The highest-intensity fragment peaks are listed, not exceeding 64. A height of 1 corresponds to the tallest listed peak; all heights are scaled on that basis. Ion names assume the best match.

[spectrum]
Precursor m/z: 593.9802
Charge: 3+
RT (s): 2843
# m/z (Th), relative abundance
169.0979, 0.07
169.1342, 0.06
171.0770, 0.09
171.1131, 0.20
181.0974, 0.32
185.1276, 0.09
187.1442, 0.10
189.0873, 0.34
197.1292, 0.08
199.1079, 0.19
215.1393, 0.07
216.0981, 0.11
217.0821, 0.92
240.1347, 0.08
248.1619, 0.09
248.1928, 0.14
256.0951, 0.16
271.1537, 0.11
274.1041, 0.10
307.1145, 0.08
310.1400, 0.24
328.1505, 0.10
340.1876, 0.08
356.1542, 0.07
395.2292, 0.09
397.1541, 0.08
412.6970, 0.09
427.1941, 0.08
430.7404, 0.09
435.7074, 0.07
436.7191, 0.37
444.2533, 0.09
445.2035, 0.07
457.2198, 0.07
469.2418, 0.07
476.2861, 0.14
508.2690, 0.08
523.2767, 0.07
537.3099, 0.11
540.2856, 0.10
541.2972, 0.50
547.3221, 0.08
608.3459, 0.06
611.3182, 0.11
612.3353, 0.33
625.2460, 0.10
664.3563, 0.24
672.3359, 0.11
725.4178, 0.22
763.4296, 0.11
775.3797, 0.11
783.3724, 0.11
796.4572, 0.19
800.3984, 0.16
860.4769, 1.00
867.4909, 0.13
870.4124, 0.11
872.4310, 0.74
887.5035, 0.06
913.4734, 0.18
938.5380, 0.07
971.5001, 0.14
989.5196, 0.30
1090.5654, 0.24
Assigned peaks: y1 +R(+10.01) at 185.1276, y5 at 541.2972, y5^2+ at 271.1537, y6 +A at 612.3353, y7 +L at 725.4178, y8 +A at 796.4572, y9 +A at 867.4909, y10 +A at 938.5380, b3 +SGA at 216.0981, b6 +SAA at 445.2035, y3-NH3 at 340.1876, y12-NH3^2+ at 540.2856, b5-H2O at 356.1542, b6-H2O at 427.1941, int AAP at 240.1347, int PAASAA at 469.2418
Ranking:
1. SGASAAPAASAAAALAPSATR(+10.01) (fairly confident)
Molecular formula: C67[13C]6H124N20[15N]4O27
Intensity explained: 21%
Bonds covered: 9 of 20
Protein: Centromere protein V (CENPV, Q7Z7K6)
Taxon: Homo sapiens
Order not shown by the fragments: S1-A3, S4-A6, P7-A11, P17-T20

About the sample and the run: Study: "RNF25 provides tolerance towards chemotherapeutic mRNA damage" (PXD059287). Sample species: Homo sapiens. SILAC HAP1 lysates (RIPA, 500 mM NaCl, sonication) pooled 1:1:1, acetone precipitated, trypsin digested; diGly antibody or TiO2 enrichment, SCX fractionation, StageTips; nanoLC C18 55 cm, DDA top15 HCD on Orbitrap. Sample details: strain: HAP1; material: cells; dose: 5 µM; time: 4 hours; extract: diGly (ubiquitin remnant) peptide enrichment. The sample was digested using trypsin. Instrument = Q Exactive Plus; fragmentation = HCD.